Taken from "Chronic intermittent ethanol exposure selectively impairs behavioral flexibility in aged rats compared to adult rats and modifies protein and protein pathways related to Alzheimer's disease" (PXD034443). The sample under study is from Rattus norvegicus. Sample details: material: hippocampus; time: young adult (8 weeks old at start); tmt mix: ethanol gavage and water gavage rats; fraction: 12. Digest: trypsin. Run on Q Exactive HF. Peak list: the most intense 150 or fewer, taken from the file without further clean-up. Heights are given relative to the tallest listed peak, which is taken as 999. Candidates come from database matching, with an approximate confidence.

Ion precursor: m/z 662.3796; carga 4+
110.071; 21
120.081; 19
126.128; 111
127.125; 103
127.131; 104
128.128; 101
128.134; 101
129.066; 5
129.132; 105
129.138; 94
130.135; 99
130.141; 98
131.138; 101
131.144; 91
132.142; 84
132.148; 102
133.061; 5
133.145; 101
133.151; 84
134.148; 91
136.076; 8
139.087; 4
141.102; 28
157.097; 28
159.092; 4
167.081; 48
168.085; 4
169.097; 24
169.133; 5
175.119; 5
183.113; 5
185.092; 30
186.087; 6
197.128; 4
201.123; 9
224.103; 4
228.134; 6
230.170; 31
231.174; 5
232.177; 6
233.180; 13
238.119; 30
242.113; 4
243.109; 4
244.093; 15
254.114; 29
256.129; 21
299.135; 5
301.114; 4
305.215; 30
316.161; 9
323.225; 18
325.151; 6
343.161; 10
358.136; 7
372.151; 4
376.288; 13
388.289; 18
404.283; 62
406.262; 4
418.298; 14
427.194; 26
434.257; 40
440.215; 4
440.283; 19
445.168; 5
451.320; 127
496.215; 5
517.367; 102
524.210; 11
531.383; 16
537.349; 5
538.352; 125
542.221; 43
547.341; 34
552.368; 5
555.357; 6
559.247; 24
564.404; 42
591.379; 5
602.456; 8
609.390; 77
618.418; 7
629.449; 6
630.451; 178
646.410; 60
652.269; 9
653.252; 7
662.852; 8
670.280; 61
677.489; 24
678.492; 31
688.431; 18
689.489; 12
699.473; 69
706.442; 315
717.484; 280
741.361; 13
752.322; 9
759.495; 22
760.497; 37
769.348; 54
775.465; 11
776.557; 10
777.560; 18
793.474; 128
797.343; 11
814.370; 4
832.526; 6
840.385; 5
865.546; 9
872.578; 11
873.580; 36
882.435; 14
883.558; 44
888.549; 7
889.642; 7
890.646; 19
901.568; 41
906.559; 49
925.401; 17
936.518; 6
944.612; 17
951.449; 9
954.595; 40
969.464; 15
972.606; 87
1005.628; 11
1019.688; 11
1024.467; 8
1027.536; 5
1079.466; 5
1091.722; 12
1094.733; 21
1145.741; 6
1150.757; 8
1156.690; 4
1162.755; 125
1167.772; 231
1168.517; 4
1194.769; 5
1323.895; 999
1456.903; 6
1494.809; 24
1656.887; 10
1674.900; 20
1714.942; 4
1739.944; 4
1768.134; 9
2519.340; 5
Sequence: (+304.21)-VLLSPSAPSGGQDQVLSPASK(+304.21)
Confidence in the match: 0.99
Other contenders: none in contention
Monoisotopic mass: 2645.4885 Da
Precursor error: +0.3 ppm
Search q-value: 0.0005
Protein match: Tumor protein p53 binding protein, 2 (Tp53bp2, A0A8I6AMB5)
Protein positions: 555-575
Species: Rattus norvegicus
Order not shown by the fragments: P5-S6, P8-S9, G10-Q14
Fragment annotation: 706.442 y4 | 717.484 b4 | 630.451 b3 | 793.474 y5 | 451.320 y1 | 538.352 y2 | 126.128 reporter ion | 129.132 reporter ion | 127.131 reporter ion | 127.125 reporter ion | 517.367 b2 | 132.148 reporter ion | 133.145 reporter ion | 128.128 reporter ion | 128.134 reporter ion | 131.138 reporter ion | 130.135 reporter ion | 130.141 reporter ion | 129.138 reporter ion | 131.144 reporter ion | 134.148 reporter ion | 972.606 b7 | 132.142 reporter ion | 133.151 reporter ion | 609.390 y3 | 699.473 b4-H2O | 404.283 b1 | 906.559 y6 | 167.081 internal SP-H2O | 883.558 b6-H2O | 542.221 internal PSGGQD | 901.568 b6 | 954.595 b7-H2O | 185.092 internal SP | 238.119 internal PSA-H2O | 305.215 intact tag | 157.097 internal SP-CO | 141.102 internal AP-CO | 427.194 internal PSGGQ | 169.097 internal AP | 256.129 internal PSA | 1674.900 y14 | 688.431 y4-H2O | 944.612 a7 | 244.093 internal QD | 376.288 a1 | 689.489 a4 | 775.465 y5-H2O | 1005.628 y7 | 343.161 internal DQV | 1656.887 y14-H2O | 201.123 internal LS | 602.456 a3 | 358.136 internal GGQD | 888.549 y6-H2O | 186.087 internal GQ | 228.134 internal QV | 299.135 internal PSGG | 183.113 internal LS-H2O | 591.379 y3-H2O | 1156.690 b9 | 301.114 internal GQD | 224.103 internal PSG-H2O | 372.151 internal QDQ | 242.113 internal PSG | 440.215 internal PSAPS | 168.085 internal SP-H2O M+1 | 243.109 internal GGQ